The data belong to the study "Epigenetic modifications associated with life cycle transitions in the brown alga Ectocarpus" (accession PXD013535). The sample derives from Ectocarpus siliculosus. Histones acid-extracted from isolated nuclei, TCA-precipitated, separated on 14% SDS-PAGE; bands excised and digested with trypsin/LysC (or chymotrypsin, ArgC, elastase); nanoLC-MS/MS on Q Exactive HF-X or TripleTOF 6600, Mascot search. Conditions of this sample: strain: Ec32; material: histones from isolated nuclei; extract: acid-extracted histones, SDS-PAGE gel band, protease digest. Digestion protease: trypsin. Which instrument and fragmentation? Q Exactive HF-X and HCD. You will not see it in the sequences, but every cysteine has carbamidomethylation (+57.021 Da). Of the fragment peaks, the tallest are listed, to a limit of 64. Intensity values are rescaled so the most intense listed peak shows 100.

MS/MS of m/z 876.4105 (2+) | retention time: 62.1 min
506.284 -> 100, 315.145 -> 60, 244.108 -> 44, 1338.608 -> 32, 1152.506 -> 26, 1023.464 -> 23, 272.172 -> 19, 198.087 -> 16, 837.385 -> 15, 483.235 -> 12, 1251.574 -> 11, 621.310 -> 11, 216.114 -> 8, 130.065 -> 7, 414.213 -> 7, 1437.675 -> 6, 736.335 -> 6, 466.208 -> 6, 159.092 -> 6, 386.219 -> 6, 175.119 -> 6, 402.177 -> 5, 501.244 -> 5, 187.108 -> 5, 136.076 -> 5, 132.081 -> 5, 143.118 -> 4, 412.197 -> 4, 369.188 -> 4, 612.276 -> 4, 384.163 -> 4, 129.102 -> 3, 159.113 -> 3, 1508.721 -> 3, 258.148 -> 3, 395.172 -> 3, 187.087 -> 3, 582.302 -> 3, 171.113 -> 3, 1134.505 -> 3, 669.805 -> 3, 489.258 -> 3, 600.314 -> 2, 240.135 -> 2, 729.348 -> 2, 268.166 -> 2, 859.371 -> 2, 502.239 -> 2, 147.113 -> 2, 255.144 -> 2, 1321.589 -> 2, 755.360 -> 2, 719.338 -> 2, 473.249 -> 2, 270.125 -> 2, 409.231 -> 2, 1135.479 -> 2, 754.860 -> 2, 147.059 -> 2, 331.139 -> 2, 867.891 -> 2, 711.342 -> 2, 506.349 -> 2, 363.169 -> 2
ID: GWAVSVEWTDDPHPR, probability 99%
PTMs: none; Chemical formula: C79H110N22O24; Theoretical neutral mass: 1750.8063 Da; Precursor mass error: +0.1 ppm; Share of listed intensity explained: 83%; Backbone bonds with an ion: 13 of 14; Taxon: Ectocarpus siliculosus; Observed mass: 1750.806 Da
Annotated peaks: 143.118 is internal AV-28, 159.092 is imm W, 159.113 is internal VS-28, 171.113 is internal AV, 175.119 is y1, 187.108 is internal VS, 216.114 is a2, 244.108 is b2, 255.144 is y2-17, 272.172 is y2, 315.145 is b3, 386.219 is a4, 409.231 is y3, 414.213 is b4, 473.249 is a5, 483.235 is b5-18, 489.258 is y4-17, 501.244 is b5, 506.284 is y4, 582.302 is b6-18, 600.314 is b6, 621.310 is y5, 669.805 is y11^2, 711.342 is b7-18, 719.338 is y12^2, 736.335 is y6, 754.860 is y13^2, 755.360 is y13^2 13C, 837.385 is y7, 867.891 is parent-17^2, 1023.464 is y8, 1134.505 is y9-18, 1135.479 is y9-17, 1152.506 is y9, 1251.574 is y10, 1321.589 is y11-17, 1338.608 is y11, 1437.675 is y12, 1508.721 is y13